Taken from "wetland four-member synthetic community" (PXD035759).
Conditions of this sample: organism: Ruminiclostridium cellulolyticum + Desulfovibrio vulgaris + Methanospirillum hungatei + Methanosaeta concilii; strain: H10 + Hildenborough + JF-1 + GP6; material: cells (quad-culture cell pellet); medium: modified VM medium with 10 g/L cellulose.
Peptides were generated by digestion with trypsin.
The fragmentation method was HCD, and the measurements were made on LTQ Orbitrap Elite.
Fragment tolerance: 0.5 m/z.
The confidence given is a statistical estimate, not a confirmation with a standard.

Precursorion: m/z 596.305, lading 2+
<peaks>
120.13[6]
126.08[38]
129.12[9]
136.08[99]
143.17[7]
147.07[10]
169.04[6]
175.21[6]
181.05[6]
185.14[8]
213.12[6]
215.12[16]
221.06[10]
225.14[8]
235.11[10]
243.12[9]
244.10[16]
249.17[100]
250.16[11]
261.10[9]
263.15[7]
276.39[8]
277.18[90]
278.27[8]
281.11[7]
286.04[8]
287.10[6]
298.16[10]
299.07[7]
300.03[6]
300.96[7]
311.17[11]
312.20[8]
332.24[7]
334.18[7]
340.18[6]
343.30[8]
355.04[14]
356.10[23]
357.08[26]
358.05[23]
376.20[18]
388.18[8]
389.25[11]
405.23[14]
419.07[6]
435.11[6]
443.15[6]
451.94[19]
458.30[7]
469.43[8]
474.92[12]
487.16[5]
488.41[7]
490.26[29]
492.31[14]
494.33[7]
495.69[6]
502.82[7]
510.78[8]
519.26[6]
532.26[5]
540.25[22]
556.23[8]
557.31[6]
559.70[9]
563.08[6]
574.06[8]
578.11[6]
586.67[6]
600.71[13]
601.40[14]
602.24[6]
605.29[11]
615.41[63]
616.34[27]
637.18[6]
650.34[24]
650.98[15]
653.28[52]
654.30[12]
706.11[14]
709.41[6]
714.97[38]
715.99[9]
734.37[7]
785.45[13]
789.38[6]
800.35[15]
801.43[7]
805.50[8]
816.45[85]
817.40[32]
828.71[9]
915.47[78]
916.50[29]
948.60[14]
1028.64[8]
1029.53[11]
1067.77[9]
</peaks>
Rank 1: YLVYYTGANK
Est. probability: 0.99
Theoretical neutral mass: 1190.5972 Da
Bond coverage: 9 of 9
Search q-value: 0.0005
Neutral mass: 1190.595 Da
Stretches of unproven order: none
Fragment assignments: y1 = 147.07, y2 = 261.10, y3 = 332.24, y4 = 389.25, y5 = 490.26, y6 = 653.28, y7 = 816.45, y8 = 915.47, y8^2 = 458.30, y9 = 1028.64, b2 = 277.18, b3 = 376.20, y1-18 = 129.12, y2-18 = 243.12, y2-17 = 244.10, b6-18 = 785.45, a2 = 249.17, y6+i = 654.30, y7+i = 817.40, y8+i = 916.50